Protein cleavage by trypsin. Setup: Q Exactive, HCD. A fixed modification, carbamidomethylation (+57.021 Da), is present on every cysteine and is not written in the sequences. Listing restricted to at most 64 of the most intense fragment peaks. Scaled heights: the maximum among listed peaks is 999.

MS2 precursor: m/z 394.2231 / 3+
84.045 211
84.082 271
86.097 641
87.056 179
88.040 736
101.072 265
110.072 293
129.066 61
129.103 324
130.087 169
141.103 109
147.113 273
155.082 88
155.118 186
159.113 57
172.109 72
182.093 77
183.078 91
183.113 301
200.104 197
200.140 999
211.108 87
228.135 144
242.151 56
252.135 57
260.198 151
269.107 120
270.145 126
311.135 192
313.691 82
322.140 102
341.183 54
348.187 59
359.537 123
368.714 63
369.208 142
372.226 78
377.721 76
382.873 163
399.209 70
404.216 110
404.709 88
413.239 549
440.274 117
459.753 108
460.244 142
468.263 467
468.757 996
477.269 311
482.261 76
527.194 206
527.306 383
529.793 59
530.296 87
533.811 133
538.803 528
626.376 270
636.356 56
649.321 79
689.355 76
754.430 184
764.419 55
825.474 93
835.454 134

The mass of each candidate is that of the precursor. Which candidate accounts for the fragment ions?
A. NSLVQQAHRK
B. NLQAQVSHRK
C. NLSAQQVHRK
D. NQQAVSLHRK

B, i.e. NLQAQVSHRK. The b and y ion matches total 3 for A, 12 for B, 5 for C and 3 for D.

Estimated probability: 99%
Fragment annotation: 200.140 = a(2) | 468.757 = y(8)-NH3++ | 86.097 = imm L/I | 413.239 = y(7)++ | 468.263 = y(8)-H2O++ | 527.306 = y(4) | 129.103 = y(1)-H2O | 477.269 = y(8)++ | 110.072 = imm H | 147.113 = y(1) | 84.082 = imm K-NH3 | 626.376 = y(5) | 101.072 = imm Q | 84.045 = imm Q-NH3 | 200.104 = internal QA | 754.430 = y(6) | 87.056 = a(1) | 130.087 = y(1)-NH3 | 228.135 = b(2) | 369.208 = y(6)-NH3++ | 533.811 = y(9)++ | 440.274 = y(3) | 825.474 = y(7) | 211.108 = b(2)-NH3 | 313.691 = y(5)++ | 377.721 = y(6)++ | 172.109 = internal QA-CO | 368.714 = y(6)-H2O++ | 242.151 = internal LQ